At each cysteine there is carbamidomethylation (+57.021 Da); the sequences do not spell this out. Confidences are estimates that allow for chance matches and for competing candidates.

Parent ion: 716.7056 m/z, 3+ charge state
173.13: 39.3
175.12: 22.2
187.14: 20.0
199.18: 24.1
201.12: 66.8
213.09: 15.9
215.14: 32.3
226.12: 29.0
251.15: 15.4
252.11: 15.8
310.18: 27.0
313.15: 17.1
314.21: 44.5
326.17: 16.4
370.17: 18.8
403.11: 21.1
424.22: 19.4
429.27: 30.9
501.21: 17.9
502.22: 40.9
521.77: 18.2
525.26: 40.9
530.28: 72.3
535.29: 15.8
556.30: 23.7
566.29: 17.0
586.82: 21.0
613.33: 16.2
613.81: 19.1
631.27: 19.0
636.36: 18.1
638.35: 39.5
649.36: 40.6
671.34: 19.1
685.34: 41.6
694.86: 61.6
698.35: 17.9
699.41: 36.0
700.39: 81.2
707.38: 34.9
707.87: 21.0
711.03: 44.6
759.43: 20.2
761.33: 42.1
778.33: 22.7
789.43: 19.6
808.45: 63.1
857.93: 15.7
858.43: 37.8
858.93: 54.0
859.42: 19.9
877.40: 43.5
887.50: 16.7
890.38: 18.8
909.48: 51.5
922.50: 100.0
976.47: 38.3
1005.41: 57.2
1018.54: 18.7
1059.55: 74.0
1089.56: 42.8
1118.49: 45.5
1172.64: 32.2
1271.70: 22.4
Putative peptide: SDKGNEFVVIHNGIITNYK
Chance of being right: 0.99
Modifications: none; Formula: C96H150N26O30; Precursor mass error: -2.9 ppm; Protein: Glutamine--fructose-6-phosphate aminotransferase [isomerizing] 2 (GFPT2, O94808); Residues: 109-127; Neutral mass: 2147.095 Da; Residues the ladder does not order: S1-D2, G4-E6, G13-I14, Y18-K19
Fragment assignments: y8 at 922.50, y9 at 1059.55, y9 2+ at 530.28, y7 at 808.45, y16 2+ at 909.48, parent-NH3 3+ at 711.03, b8 at 877.40, b10 at 1089.56, y4 at 525.26, y17 3+ at 649.36, y5 at 638.35, b9 at 976.47, internal IT at 215.14, y10 at 1172.64, y2 at 310.18, b7 at 778.33, y11 at 1271.70, y10 2+ at 586.82, y13 2+ at 759.43, internal IT-CO at 187.14, y3 at 424.22, b11 2+ at 613.81, b6 at 631.27, b4-H2O at 370.17, y9-NH3 2+ at 521.77, y11 2+ at 636.36, b3-H2O at 313.15, internal HN at 252.11, internal IH at 251.15

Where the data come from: Sample organism: Homo sapiens. Sample conditions: material: glioblastoma cell line cells. Precursor fragmentation: HCD.